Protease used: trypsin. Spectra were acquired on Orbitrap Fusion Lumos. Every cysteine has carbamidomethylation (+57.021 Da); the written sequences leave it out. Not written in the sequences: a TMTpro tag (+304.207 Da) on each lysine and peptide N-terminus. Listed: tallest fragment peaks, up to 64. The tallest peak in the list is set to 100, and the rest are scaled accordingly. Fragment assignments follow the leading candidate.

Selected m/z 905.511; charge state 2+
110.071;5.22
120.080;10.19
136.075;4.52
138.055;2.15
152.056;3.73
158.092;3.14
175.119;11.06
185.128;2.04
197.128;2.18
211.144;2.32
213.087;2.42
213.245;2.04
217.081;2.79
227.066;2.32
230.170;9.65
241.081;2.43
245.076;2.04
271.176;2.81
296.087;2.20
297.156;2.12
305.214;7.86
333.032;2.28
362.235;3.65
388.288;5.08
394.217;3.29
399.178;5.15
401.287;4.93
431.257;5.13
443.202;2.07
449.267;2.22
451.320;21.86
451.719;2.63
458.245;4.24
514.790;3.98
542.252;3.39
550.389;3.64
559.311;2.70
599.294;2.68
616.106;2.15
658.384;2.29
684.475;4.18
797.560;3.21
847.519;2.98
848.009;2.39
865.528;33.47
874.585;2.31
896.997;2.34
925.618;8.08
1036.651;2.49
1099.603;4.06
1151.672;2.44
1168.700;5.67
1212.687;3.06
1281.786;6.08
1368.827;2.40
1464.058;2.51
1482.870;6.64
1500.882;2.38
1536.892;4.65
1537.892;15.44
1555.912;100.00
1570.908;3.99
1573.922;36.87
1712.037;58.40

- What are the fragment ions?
  y1 at 175.12, y8 at 925.62, intact tag at 305.21, y11 at 1281.79, y10 at 1168.70, b2-H3PO4 at 431.26, y3 at 401.29, y6 at 684.48, b8-H3PO4 at 1099.60, b1 at 362.24, y7 at 797.56, y1-NH3 at 158.09, b9-H3PO4 at 1212.69, y2-NH3 at 271.18, y9-H2O at 1036.65, y10-NH3 at 1151.67, precursor-NH3++ at 897.00, b4-H3PO4 at 658.38

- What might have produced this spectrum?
  GS[+79.9663]LNEQIALVLIR
Probability correct: 0.99

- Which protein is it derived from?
  Acyl-CoA-binding domain-containing protein 5 (Acbd5, Q5XG73), residues 420 to 432.

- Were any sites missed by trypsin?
  There are none.

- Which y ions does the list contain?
  y1, y3, y6, y7, y8, y10 and y11.